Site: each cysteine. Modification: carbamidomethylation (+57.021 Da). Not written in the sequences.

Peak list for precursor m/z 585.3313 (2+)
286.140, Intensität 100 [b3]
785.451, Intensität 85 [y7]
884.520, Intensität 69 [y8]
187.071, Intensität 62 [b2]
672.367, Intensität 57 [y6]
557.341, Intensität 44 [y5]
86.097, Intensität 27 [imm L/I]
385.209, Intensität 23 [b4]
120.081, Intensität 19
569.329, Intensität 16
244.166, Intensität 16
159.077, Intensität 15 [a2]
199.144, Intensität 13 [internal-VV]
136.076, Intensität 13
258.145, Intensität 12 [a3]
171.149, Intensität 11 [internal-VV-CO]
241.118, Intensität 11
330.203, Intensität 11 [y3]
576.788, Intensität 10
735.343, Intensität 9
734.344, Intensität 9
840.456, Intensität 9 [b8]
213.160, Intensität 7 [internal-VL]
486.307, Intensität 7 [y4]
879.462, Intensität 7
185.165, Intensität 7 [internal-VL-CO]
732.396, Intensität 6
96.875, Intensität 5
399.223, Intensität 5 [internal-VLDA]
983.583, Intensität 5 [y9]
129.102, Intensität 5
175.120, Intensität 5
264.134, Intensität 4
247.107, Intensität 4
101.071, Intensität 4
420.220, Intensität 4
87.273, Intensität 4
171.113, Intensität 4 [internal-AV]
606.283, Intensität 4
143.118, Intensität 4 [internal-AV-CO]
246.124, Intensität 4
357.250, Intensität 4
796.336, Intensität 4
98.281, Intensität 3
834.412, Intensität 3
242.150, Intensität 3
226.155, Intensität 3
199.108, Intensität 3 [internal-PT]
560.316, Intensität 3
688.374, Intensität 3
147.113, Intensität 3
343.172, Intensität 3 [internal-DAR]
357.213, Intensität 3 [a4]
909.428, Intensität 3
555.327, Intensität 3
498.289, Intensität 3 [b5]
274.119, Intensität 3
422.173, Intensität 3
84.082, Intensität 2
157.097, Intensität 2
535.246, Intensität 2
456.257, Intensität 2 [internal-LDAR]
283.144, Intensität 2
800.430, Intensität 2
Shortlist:
#1 DAVVLDARPTL (99%)
Modified residues: none
Formula: C51H88N14O17
Precursor mass error: +2.4 ppm
Intensity explained: 73%
Precursor neutral mass: 1168.648 Da
Order not shown by the fragments: D1-A2, P9-L11
Probably co-isolated: QYFYPDLPK (2+), giving 147.113 is y1, 244.166 is y2, 357.250 is y3, 569.329 is y5, 732.396 is y6, 879.462 is y7

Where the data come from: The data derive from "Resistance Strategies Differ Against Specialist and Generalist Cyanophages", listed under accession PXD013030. Sample details: organism: Synechococcus; treatment: cyanophage infection. Enzyme: trypsin. Mass spectrometer Q Exactive, fragmentation HCD.